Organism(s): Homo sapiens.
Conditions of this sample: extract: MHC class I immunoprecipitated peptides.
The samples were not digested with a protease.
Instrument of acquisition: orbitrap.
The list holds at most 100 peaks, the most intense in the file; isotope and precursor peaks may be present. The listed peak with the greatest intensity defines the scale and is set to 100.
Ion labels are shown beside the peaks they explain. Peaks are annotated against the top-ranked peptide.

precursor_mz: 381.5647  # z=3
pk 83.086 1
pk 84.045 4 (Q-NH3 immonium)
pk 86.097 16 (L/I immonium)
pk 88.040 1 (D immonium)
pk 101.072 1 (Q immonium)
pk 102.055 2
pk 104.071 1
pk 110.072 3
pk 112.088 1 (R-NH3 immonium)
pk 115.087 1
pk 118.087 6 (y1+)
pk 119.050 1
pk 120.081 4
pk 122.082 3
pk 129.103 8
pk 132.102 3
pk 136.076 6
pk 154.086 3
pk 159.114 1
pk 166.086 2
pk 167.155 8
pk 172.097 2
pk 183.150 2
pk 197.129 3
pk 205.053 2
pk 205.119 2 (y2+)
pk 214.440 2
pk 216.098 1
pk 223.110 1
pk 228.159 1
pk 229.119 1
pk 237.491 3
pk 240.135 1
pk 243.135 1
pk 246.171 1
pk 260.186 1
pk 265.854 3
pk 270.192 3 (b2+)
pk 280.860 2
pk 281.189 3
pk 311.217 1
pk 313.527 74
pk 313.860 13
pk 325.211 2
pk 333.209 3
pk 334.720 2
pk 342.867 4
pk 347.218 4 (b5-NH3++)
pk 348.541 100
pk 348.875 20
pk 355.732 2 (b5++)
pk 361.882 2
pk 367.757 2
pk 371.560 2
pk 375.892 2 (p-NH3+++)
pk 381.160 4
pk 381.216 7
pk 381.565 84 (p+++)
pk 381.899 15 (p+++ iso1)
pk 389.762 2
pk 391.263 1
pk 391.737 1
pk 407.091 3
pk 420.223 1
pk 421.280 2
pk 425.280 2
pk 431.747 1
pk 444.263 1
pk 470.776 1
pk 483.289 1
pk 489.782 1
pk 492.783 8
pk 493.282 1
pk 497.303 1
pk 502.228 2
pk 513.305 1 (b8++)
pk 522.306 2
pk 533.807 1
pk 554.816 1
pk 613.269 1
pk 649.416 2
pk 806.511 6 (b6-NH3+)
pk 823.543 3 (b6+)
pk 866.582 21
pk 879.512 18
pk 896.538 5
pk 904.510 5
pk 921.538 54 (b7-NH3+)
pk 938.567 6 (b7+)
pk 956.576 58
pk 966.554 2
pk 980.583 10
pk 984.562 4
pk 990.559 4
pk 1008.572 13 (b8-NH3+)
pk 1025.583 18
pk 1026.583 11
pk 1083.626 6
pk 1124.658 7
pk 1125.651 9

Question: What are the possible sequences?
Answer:
#1 RLQRRLDSV (prob. 90%)
#2 RQLRRLDSV (prob. 10%)
The fragments do not clearly separate these candidates.

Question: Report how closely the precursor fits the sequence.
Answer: The error is +3.7 ppm relative to the theoretical m/z of 381.5633.

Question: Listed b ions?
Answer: b2, b5, b6, b7 and b8.

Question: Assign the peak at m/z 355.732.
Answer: m/z 355.732 represents b5++, namely the first 5 residues (RLQRR), charge 2+.

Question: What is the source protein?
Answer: Mitogen-activated protein kinase kinase kinase 6 (MAP3K6, O95382), residues 261 to 269.